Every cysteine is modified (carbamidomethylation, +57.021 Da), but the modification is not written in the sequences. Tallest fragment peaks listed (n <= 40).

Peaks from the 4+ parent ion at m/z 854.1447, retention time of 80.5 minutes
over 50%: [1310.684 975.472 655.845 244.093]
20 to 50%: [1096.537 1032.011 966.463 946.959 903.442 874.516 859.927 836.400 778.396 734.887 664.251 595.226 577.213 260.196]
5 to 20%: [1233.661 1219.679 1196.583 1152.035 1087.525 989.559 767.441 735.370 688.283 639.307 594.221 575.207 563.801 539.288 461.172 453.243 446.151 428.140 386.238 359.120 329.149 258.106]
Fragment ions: 874.516 (y8) | 563.801 (y10^2+) | 1310.684 (y12) | 655.845 (y12^2+) | 734.887 (y14^2+) | 778.396 (y15^2+) | 859.927 (y16^2+) | 903.442 (y17^2+) | 946.959 (y18^2+) | 975.472 (y19^2+) | 1032.011 (y20^2+) | 1096.537 (y21^2+) | 244.093 (b2) | 359.120 (b3) | 446.151 (b4) | 664.251 (b6) | 966.463 (y19-18^2+) | 1087.525 (y21-18^2+) | 428.140 (b4-18) | 575.207 (b5-18) | 258.106 (internal QE)
ID: NEDSFASSGQAQELGSSYSGTPSHDGTVNSLRK
How sure: fairly high, 90%
Other possibilities: none in contention
Modifications: none
Elemental formula: C140H217N43O57
Error: +2.7 ppm
Intensity explained: 67%
Bond coverage: 15 of 32
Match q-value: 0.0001
Species: Caenorhabditis elegans
Measured neutral mass: 3412.550 Da
Stretches of unproven order: N1-E2, F5-A6, S7-Q12, G20-T21, P22-S23, H24-D25, G26-K33

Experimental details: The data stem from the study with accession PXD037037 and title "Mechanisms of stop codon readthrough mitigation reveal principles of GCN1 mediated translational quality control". Species in the dataset: Caenorhabditis elegans and Homo sapiens. Protease for the digest: trypsin. The fragmentation method was HCD, and the measurements were made on Q Exactive HF.